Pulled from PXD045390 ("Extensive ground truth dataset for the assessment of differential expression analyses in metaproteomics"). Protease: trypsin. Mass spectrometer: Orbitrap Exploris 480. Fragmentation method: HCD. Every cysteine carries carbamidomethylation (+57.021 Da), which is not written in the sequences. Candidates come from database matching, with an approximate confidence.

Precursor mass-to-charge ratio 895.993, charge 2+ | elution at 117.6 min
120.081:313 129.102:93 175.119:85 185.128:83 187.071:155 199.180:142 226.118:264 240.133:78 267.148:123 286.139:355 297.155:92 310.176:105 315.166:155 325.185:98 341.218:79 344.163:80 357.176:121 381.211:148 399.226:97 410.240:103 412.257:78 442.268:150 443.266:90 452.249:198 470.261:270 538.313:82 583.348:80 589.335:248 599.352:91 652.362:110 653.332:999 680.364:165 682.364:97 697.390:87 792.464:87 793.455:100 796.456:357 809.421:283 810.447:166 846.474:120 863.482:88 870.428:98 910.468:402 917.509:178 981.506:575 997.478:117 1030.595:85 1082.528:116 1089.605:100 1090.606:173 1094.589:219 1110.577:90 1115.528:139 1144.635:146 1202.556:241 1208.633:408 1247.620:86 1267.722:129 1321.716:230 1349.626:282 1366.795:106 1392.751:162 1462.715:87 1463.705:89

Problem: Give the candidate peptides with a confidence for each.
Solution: EGVLALNLATGVPM[Oxidation]VYK (confidence 99%)

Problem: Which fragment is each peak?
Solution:
129.102 y(1)-18
185.128 internal LA
187.071 b(2)
286.139 b(3)
310.176 y(2)
341.218 internal LNL
344.163 internal VPM[Oxidation]
381.211 b(4)-18
399.226 b(4)
412.257 internal LALN
442.268 a(5)
452.249 b(5)-18
470.261 b(5)
583.348 b(6)
589.335 y(5)-64
652.362 y(12)-18^2
653.332 y(5)
680.364 b(7)-17
697.390 b(7)
792.464 b(8)-18
809.421 y(7)
846.474 y(8)-64
910.468 y(8)
917.509 y(9)-64
981.506 y(9)
1030.595 y(10)-64
1094.589 y(10)
1144.635 y(11)-64
1208.633 y(11)
1321.716 y(12)
1392.751 y(13)
Probable co-eluting peptide: LLGPAAGLAAESTAIFSGSTGMHDLAAR/3 at m/z 895.80, with y(1) 175.119, y(6) 682.364, y(8) 870.428, y(11) 1115.528, y(12) 1202.556, y(13) 1349.626, y(14) 1462.715